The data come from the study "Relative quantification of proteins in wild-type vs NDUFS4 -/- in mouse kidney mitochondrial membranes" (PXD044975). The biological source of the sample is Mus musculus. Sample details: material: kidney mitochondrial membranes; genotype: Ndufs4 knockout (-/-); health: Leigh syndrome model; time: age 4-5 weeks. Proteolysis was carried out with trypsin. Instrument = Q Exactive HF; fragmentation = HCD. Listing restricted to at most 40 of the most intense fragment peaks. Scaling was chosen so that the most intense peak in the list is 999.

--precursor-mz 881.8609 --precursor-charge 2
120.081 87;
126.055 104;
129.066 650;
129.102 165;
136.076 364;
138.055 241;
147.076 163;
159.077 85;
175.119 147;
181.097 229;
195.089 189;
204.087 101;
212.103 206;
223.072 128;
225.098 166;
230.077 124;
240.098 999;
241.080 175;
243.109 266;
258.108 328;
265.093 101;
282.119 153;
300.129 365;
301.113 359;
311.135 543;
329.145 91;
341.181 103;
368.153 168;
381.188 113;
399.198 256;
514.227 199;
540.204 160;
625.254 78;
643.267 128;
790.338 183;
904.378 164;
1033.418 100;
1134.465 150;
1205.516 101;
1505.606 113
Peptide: EQAGGDATENFEDVGHS, very strong
Modified residues: none; Monoisotopic mass: 1761.7078 Da; Error: -0.3 ppm; Explained intensity: 75%; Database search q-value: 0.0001; Taxon: Mus musculus
What each peak is:
120.081 immonium F
129.066 internal AG
195.089 internal GH
225.098 y2-H2O
230.077 internal GGD
240.098 b2-H2O
241.080 b2-NH3
243.109 y2
258.108 b2
282.119 y3-H2O
300.129 y3
301.113 internal AGGD
311.135 b3-H2O
329.145 b3
368.153 b4-H2O
381.188 y4-H2O
399.198 y4
514.227 y5
540.204 b6-H2O
625.254 y6-H2O
643.267 y6
790.338 y7
904.378 y8
1033.418 y9
1134.465 y10
1205.516 y11
1505.606 y15